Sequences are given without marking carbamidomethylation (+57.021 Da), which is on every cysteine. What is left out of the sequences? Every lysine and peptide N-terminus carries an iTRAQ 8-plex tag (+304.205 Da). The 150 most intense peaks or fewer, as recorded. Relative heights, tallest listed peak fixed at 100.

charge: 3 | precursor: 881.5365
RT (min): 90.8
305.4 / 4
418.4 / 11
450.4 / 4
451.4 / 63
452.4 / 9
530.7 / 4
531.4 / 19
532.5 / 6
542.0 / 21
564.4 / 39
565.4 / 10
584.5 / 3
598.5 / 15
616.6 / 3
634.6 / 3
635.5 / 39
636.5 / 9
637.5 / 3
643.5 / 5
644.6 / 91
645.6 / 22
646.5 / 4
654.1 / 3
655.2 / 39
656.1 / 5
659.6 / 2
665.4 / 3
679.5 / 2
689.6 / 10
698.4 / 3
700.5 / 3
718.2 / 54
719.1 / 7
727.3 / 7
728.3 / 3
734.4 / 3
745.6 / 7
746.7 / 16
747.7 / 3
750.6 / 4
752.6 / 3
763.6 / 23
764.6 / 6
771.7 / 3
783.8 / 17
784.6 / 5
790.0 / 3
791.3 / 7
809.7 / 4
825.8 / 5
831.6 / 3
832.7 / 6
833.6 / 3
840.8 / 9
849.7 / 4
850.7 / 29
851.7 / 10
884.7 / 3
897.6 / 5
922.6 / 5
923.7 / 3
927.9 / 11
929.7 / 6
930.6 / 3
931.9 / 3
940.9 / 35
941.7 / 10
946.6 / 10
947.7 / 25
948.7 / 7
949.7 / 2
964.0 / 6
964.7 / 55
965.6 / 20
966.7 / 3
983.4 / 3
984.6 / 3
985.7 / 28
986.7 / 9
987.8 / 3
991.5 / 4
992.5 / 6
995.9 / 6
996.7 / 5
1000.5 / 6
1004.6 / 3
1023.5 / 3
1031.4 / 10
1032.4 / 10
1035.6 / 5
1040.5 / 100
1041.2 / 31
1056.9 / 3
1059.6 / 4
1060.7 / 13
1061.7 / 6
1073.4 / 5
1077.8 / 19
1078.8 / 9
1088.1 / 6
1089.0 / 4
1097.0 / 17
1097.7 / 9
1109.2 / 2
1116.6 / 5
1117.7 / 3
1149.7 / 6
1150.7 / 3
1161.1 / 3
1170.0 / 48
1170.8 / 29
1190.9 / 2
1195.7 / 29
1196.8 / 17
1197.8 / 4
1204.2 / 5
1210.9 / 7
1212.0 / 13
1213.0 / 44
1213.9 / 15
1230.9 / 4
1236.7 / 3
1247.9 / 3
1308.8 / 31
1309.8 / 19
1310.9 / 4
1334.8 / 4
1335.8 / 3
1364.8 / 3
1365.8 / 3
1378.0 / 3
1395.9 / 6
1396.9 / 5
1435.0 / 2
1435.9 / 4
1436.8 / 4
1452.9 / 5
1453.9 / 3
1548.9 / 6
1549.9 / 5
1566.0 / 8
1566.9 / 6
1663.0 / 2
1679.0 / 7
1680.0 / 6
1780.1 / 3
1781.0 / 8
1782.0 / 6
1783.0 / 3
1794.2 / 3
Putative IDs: {"LLLPEDPLISGLLNSQALK": "99%"}
Mods: only the fixed ones
Mass error: -0.1 ppm
Bond coverage: 16 of 18
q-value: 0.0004
From protein: Fatty acid synthase (Fasn, P12785)
Residues: 1202-1220
Measured neutral mass: 2641.588 Da
Residues the ladder does not order: P4-D6
Ion assignments:
  418.4 b1
  451.4 y1
  452.4 y1 13C
  531.4 b2
  532.5 b2 13C
  542.0 b7++
  564.4 y2
  565.4 y2 13C
  598.5 b8++
  635.5 y3
  636.5 y3 13C
  644.6 b3
  645.6 b3 13C
  655.2 b9++
  689.6 b10-H2O++
  718.2 b11-H2O++
  763.6 y4
  764.6 y4 13C
  783.8 b12++
  850.7 y5
  851.7 y5 13C
  940.9 b15++
  946.6 y6-H2O
  947.7 y6-NH3
  948.7 y6-NH3 13C
  964.7 y6
  965.6 y6 13C
  985.7 b6
  986.7 b6 13C
  1031.4 b17-H2O++
  1040.5 b17++
  1060.7 y7-NH3
  1061.7 y7-NH3 13C
  1077.8 y7
  1078.8 y7 13C
  1097.0 b18++
  1190.9 y8
  1195.7 b8
  1196.8 b8 13C
  1247.9 y9
  1308.8 b9
  1309.8 b9 13C
  1334.8 y10
  1335.8 y10 13C
  1395.9 b10
  1396.9 b10 13C
  1452.9 b11
  1453.9 b11 13C
  1566.0 b12
  1566.9 b12 13C
  1679.0 b13
  1680.0 b13 13C

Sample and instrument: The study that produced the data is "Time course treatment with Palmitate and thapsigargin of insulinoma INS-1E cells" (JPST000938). Sampled organism(s): Rattus rattus. Recorded for this sample: material: INS-1E insulinoma cells; strain: INS-1E. The proteins were cleaved with trypsin. Fragment spectra were generated by CID and measured on LTQ Orbitrap Velos. Fragment tolerance: 0.5 m/z.